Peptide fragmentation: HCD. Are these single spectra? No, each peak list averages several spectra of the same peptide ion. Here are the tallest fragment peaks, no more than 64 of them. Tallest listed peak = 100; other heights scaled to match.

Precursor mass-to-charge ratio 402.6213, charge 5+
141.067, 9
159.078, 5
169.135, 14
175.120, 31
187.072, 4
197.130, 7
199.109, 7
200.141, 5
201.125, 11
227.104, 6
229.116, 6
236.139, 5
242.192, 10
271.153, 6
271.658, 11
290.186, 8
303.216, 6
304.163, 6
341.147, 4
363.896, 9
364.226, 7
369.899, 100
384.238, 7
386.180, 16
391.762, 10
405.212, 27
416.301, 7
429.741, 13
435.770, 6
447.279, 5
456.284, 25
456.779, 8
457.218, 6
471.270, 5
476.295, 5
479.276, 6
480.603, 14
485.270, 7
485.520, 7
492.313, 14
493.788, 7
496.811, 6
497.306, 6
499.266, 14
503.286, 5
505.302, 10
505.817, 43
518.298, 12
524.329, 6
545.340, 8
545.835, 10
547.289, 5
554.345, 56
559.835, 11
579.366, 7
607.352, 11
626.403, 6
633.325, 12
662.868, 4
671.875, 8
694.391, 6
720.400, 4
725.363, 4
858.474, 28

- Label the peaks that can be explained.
  175.120 -> y1, 304.163 -> y2, 405.212 -> y3, 518.298 -> y4, 633.325 -> y5, 858.474 -> y7, 429.741 -> y7^2+, 493.788 -> y8^2+, 607.352 -> y10^2+, 671.875 -> y11^2+, 720.400 -> y12^2+, 480.603 -> y12^3+, 187.072 -> b2, 457.218 -> b4, 485.270 -> y8-17^2+, 662.868 -> y11-18^2+, 159.078 -> a2, 341.147 -> internal PEN, 384.238 -> internal NRL, 386.180 -> internal DNR, 499.266 -> internal DNRL

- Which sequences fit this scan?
  ADNRLPENLKPKDITER
Assignment confidence: 99%
Other contenders: none found

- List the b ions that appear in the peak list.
  b2 and b4.

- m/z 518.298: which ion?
  Ion: y4. m/z: 518.298. Corresponds to the last 4 residues (ITER), charge 1+.

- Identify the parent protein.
  Glucokinase (glk, P0A6V8), residues 205 to 221.

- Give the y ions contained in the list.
  y1, y2, y3, y4, y5, y7, y8, y10, y11 and y12.